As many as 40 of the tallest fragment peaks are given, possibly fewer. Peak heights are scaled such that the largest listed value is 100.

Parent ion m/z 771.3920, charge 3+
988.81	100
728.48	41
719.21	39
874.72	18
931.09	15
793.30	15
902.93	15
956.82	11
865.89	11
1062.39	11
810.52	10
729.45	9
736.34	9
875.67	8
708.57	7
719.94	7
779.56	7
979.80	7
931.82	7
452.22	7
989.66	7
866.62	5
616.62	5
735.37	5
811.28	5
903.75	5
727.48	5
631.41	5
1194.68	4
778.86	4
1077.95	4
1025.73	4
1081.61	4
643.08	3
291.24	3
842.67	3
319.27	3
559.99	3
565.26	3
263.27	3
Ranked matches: {"[Acetyl]-FFDLQM[Oxidation]QLLDKFPIEGGQK": "80%"}
Ions assigned:
988.81	100 = y(17)++
728.48	41 = y(7)+
719.21	39 = b(11)++
874.72	18 = y(15)++
931.09	15 = y(16)++
793.30	15 = b(12)++
902.93	15 = ?
956.82	11 = ?
865.89	11 = y(15)-H2O++ or y(15)-NH3++
1062.39	11 = y(18)++
810.52	10 = y(14)++
729.45	9 = y(7)+ isotope
736.34	9 = ?
875.67	8 = ?
708.57	7 = y(18)+++
719.94	7 = ?
779.56	7 = ?
979.80	7 = ?
931.82	7 = ?
452.22	7 = b(3)+
989.66	7 = ?
866.62	5 = ?
616.62	5 = y(11)++
735.37	5 = ?
811.28	5 = ?
903.75	5 = ?
727.48	5 = ?
631.41	5 = y(6)+
1194.68	4 = b(9)+
778.86	4 = ?
1077.95	4 = ?
1025.73	4 = ?
1081.61	4 = b(8)+
643.08	3 = ?
291.24	3 = ?
842.67	3 = ?
319.27	3 = b(2)-H2O+
559.99	3 = y(10)++
565.26	3 = b(4)+
263.27	3 = ?

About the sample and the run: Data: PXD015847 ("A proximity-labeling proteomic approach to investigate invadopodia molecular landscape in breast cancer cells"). This one is from Homo sapiens. BioID proximity biotinylation was used to map the in-cell neighbours of the invadopodia protein Tks5 in MDA-MB-231 breast cancer cells seeded on gelatin. Biotinylated proteins captured from cells expressing full-length Tks5-BirA*, PX-domain-deleted Tks5-BirA* (short form, not localized to invadopodia) or BirA* alone were compared by label-free quantification, with biological duplicates each injected three times. Sample details: strain: MDA-MB-231; material: cells; extract: avidin pulldown of biotinylated proteins. Proteins were subjected to digestion with trypsin. Which instrument? LTQ Orbitrap Velos. Fragments were measured at unit resolution, so match them within 0.5 m/z.